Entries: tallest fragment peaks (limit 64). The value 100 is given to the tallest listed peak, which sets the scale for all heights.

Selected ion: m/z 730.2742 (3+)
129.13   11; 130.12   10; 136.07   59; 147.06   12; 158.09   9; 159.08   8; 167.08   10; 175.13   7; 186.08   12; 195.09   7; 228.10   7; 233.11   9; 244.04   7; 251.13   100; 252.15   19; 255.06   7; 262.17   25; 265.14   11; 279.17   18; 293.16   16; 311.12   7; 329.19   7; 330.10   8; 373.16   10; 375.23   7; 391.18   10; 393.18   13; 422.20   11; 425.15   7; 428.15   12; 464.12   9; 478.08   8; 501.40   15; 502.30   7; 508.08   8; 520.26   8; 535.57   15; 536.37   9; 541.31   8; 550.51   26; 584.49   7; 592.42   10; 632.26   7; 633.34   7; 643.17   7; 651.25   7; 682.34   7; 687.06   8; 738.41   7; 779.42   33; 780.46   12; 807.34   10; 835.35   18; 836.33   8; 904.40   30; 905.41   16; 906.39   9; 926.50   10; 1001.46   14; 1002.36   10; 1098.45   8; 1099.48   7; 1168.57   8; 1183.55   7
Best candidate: DYNASASTIS[Phospho]PPS[Phospho]SMEEDK
Certainty: favoured
Not ruled out: DYNASASTIS[Phospho]PPSS[Phospho]MEEDK (outside chance)
The doubt is over which residue is modified.
Source protein: Microtubule-associated protein 1B (Map1b, P14873)
Protein's organism: Mus musculus
Measured neutral mass: 2187.801 Da
Peaks accounted for, assuming the first:
147.06	y1
262.17	y2
391.18	y3
520.26	y4
651.25	y5
738.41	y6
1002.36	y8
550.51	y9^2
279.17	b2
393.18	b3
464.12	b4
835.35	b15^2
129.13	y1-H2O
373.16	y3-H2O
633.34	y5-H2O
807.34	y7-H3PO4
904.40	y8-H3PO4
1001.46	y9-H3PO4
501.40	y9-H3PO4^2
541.31	y9-H2O^2
1168.57	y10-H3PO4
375.23	b3-H2O
251.13	a2
136.07	imm Y

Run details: The sample comes from Mus musculus. MS instrument: Orbitrap Fusion Lumos. Expect fragment mass errors of up to 0.5 m/z.